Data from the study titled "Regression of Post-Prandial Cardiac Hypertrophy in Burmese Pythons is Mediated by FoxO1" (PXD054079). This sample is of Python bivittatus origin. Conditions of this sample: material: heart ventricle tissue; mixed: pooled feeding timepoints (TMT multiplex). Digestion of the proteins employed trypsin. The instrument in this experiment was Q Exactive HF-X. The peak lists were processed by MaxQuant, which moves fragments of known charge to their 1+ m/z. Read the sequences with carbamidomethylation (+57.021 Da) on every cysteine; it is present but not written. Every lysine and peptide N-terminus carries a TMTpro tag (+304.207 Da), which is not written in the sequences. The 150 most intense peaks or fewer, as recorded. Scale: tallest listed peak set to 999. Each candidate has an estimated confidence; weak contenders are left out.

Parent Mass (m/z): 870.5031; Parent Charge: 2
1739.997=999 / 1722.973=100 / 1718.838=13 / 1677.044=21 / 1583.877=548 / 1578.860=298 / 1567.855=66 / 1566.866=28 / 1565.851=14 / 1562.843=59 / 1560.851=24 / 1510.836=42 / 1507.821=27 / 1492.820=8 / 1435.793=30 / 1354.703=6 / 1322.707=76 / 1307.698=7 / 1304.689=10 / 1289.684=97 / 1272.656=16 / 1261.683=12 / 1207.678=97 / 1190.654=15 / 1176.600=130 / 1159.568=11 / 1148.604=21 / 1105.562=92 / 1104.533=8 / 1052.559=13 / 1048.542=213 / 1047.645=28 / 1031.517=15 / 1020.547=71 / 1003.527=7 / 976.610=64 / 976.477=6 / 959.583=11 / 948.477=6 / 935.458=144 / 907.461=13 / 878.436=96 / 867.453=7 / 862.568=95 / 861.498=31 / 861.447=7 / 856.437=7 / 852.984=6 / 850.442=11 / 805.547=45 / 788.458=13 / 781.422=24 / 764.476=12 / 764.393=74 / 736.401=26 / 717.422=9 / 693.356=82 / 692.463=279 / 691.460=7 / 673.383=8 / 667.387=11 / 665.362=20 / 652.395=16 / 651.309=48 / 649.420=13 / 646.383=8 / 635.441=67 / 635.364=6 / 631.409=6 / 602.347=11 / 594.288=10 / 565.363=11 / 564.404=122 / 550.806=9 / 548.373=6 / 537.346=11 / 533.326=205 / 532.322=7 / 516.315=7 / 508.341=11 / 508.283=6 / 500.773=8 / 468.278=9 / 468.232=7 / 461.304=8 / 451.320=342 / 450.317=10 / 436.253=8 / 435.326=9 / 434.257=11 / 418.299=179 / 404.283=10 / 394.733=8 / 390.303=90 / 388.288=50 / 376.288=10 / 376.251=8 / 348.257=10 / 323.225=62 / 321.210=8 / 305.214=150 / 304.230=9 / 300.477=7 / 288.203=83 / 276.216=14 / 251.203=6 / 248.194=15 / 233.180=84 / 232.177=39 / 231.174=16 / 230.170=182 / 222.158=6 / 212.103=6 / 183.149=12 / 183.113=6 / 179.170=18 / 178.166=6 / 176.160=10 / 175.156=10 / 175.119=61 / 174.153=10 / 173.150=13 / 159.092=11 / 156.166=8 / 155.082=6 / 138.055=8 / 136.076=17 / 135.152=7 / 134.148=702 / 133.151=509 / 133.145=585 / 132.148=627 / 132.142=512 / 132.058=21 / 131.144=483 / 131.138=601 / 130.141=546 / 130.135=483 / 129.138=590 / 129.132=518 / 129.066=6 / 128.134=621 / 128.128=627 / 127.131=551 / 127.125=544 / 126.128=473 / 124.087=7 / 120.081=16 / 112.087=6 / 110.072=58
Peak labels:
reporter ion 126.13
reporter ion 127.13
reporter ion 127.13
reporter ion 128.13
reporter ion 128.13
int(GA) 129.07
reporter ion 129.13
reporter ion 129.14
reporter ion 130.14
reporter ion 130.14
reporter ion 131.14
reporter ion 131.14
reporter ion 132.14
reporter ion 132.15
reporter ion 133.15
reporter ion 133.15
reporter ion 134.15
reporter ion 135.15
whole tag 305.21
a1 390.30
b1 418.30
y1 451.32
b2 533.33
y2 564.40
y3 635.44
a3 665.36
y4 692.46
b3 693.36
a4 736.40
b4 764.39
y5 805.55
a5 850.44
p-H2O++ 861.50
y6 862.57
b5 878.44
a6 907.46
b6 935.46
y7-NH3 959.58
y7 976.61
a7 1020.55
b7-NH3 1031.52
y8 1047.65
b7 1048.54
b8 1105.56
a9 1148.60
b9-NH3 1159.57
b9 1176.60
y9-NH3 1190.65
y9 1207.68
a10 1261.68
b10-NH3 1272.66
b10 1289.68
y10-H2O 1304.69
y10 1322.71
p 1740.00
Peptide: IDCANGIGALK
Probability: 0.99
Elemental formula: C63[13C]14H132N16[15N]4O22S
Precursor error: +1.1 ppm
Protein match: Phosphoacetylglucosamine mutase (PGM3, A0A9F5IP05)
Residues: 210-220
Species: Python bivittatus
Observed mass: 1738.992 Da